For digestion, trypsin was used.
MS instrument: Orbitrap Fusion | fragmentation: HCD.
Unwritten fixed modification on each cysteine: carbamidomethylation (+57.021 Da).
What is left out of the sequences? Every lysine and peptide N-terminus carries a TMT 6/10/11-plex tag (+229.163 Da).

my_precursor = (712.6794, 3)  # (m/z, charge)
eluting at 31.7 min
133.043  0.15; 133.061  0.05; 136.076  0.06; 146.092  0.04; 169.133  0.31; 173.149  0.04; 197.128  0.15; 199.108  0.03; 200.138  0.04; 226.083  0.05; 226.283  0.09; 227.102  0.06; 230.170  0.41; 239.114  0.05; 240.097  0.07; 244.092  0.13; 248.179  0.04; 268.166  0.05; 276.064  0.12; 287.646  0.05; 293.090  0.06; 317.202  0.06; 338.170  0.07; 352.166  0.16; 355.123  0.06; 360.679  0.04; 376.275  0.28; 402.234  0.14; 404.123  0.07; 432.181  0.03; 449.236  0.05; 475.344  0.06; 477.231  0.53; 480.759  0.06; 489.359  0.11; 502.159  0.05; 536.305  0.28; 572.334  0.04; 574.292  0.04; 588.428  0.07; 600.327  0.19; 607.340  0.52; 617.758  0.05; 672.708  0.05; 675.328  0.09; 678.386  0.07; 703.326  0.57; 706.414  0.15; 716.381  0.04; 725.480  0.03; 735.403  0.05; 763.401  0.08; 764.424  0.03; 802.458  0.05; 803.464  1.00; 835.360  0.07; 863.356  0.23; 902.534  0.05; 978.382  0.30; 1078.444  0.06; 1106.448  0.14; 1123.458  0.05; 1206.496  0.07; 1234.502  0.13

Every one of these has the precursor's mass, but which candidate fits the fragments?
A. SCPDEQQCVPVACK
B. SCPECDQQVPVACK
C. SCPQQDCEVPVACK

(B)

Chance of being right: 99%
Marked peaks: y_5 at 803.464 | b_4 at 703.326 | b_2 at 477.231 | y_3 at 607.340 | intact tag at 230.170 | int VP-CO at 169.133 | b_6 at 978.382 | y_2 at 536.305 | y_1 at 376.275 | b_5 at 863.356 | y_4 at 706.414 | int VP at 197.128 | imm(C(cam)) at 133.043 | y_5++ at 402.234 | b_7 at 1106.448 | int DQ at 244.092 | b_8 at 1234.502 | int CD at 276.064 | a_4 at 675.328 | int CDQ at 404.123 | a_5 at 835.360 | a_7 at 1078.444 | b_1 at 317.202 | int PE at 227.102 | int PECD at 502.159 | y_6 at 902.534 | a_2 at 449.236 | int PVA at 268.166 | int PE-CO at 199.108